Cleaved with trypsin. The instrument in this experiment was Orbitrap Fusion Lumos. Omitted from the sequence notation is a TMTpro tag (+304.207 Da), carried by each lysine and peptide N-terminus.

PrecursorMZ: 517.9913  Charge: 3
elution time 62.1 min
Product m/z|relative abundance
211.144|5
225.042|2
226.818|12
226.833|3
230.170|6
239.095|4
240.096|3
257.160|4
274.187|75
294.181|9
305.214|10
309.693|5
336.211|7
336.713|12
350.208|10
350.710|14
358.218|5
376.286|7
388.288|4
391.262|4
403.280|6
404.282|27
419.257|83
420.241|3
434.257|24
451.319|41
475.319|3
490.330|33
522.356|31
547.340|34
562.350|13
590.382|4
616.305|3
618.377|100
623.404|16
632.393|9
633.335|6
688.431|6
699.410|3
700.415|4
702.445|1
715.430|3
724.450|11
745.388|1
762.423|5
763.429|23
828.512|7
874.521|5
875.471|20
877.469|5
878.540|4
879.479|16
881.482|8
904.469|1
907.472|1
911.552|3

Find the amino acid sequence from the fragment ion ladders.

For precursor m/z 517.9913 and charge 3+: neutral mass 1550.952 Da.

The y series is read from the C-terminus and starts from water plus a proton (19.018):
y1 451.319: +432.301 = K(+304.21)
y2 522.356: +71.037 = A
y3 623.404: +101.048 = T
y4 724.450: +101.046 = T
Whole peptide (MH+) minus the last y ion: 827.51 = an unresolved gap

b ladder, read from the N-terminal end, beginning with a proton (1.007):
b1 434.257: +433.250 = E with the terminal +304.21
b2 547.340: +113.083 = L/I
b3 618.377: +71.037 = A
b4 715.430: +97.053 = P
b5 828.512: +113.082 = L/I

The sequence assigned to this spectrum is EIAPLTTAK, and its computed mass is 1550.953 Da. The steps do not tell L from I, so the letters chosen there are not shown by the ladders.

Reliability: 99%
Marked peaks: 305.21 is intact tag, 434.26 is b1, 451.32 is y1, 522.36 is y2, 547.34 is b2, 590.38 is a3, 618.38 is b3, 623.40 is y3, 715.43 is b4, 724.45 is y4, 828.51 is b5, 911.55 is b6-18